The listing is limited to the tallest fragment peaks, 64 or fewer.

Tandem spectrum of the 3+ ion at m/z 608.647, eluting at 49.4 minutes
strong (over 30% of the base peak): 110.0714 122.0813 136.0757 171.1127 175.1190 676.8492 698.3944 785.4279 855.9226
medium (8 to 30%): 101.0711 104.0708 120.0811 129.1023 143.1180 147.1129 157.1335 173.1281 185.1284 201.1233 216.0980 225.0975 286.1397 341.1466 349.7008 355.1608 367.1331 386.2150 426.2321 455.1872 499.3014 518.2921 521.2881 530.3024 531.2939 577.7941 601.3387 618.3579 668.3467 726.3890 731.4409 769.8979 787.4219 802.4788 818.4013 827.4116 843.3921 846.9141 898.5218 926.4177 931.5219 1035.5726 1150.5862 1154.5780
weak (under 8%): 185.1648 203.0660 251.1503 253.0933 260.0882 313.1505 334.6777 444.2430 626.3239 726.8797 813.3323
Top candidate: LGDSVTTDHISPAGNIAR
Match confidence: high
Formula: C76H126N24O28
Matched intensity: 65%
Backbone bonds with an ion: 14 of 17
Matched peaks:
  175.12 y1
  530.30 y5
  601.34 y6
  698.39 y7
  349.70 y7^2
  785.43 y8
  898.52 y9
  1035.57 y10
  518.29 y10^2
  1150.59 y11
  626.32 y12^2
  676.85 y13^2
  726.39 y14^2
  769.90 y15^2
  827.41 y16^2
  855.92 y17^2
  171.11 b2
  286.14 b3
  926.42 b9
  668.35 y13-NH3^2
  818.40 y16-H2O^2
  846.91 y17-H2O^2
  355.16 b4-H2O
  143.12 a2
  157.13 int. IA-CO
  173.13 int. VT-CO
  185.13 int. IA
  201.12 int. VT
  203.07 int. DS
  225.10 int. DH-CO
  251.15 int. HI
  253.09 int. DH
  260.09 int. GDS
  313.15 int. SPAG
  455.19 int. TTDH
  110.07 imm(H)

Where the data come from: Sample origin: Homo sapiens. The sample: method: Q Exactive, LC-MS/MS. Peptide fragmentation: HCD.